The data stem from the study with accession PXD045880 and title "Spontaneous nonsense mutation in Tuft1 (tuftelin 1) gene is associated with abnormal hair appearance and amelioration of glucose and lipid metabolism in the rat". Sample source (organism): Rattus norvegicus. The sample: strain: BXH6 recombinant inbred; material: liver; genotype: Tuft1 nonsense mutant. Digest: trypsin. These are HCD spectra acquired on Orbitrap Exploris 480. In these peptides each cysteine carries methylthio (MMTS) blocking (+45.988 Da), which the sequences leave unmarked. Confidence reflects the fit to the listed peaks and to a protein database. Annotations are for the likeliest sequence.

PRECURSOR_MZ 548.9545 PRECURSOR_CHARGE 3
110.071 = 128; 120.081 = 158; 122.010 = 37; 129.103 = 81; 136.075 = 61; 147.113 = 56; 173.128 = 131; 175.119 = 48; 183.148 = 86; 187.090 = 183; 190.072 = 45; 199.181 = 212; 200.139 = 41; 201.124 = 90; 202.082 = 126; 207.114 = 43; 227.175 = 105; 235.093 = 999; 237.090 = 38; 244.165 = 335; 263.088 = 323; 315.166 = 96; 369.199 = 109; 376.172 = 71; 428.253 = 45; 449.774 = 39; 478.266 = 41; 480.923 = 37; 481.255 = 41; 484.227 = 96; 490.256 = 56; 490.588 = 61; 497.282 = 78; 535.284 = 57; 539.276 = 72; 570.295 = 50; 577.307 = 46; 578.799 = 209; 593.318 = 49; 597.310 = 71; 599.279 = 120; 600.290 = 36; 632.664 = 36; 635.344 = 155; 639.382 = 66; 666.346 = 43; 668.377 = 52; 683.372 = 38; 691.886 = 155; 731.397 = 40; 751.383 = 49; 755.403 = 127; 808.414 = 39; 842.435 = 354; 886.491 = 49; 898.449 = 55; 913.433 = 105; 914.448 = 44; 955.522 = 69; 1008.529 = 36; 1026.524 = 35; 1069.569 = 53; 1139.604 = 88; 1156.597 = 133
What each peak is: {"147.113": "y_1", "244.165": "y_2", "668.377": "y_6", "755.403": "y_7", "842.435": "y_8", "955.522": "y_9", "478.266": "y_9++", "1069.569": "y_10", "535.284": "y_10++", "1156.597": "y_11", "578.799": "y_11++", "635.344": "y_12++", "691.886": "y_13++", "263.088": "b_2", "376.172": "b_3", "129.103": "y_1-H2O", "369.199": "y_7-H2O++", "570.295": "y_11-NH3++", "683.372": "y_13-NH3++", "122.010": "a_1", "235.093": "a_2", "173.128": "internal LS-CO", "199.181": "internal IL-CO", "201.124": "internal LS", "202.082": "internal SN", "227.175": "internal IL", "315.166": "internal LSN", "428.253": "internal LLSN", "110.071": "Imm-H"}
Suggested sequence: CILLSNLSSTSHVPK
Confidence: 99%
Also possible: none found
PTMs: only the fixed ones
Monoisotopic mass: 1643.8375 Da
Mass error: +2.5 ppm
Bond coverage: 10 of 14
Organism: Rattus norvegicus